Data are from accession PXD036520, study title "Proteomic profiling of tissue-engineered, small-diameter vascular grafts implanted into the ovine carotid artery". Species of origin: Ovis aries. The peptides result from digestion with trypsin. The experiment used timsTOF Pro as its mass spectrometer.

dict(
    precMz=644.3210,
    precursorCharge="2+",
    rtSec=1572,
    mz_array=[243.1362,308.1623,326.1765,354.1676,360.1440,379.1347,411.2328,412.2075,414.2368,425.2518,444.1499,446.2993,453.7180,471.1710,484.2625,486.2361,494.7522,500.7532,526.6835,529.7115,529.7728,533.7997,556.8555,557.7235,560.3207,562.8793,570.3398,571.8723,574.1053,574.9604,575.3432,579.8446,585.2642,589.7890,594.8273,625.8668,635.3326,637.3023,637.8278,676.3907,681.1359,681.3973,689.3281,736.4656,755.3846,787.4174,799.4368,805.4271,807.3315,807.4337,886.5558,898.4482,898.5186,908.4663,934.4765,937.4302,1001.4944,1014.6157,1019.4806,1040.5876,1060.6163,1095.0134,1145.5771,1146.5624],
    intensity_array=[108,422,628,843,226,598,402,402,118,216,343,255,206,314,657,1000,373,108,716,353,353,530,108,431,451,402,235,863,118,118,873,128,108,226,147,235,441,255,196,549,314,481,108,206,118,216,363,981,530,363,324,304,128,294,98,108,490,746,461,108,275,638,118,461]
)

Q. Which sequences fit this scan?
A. [Gln->pyro-Glu]-QELEETEVVTK
Est. probability: 99%
Also possible: none

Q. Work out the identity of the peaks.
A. 326.1765: a3, 354.1676: b3, 446.2993: y4, 575.3432: y5, 676.3907: y6, 787.4174: y7-H2O, 805.4271: y7, 934.4765: y8

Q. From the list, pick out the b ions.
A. b3.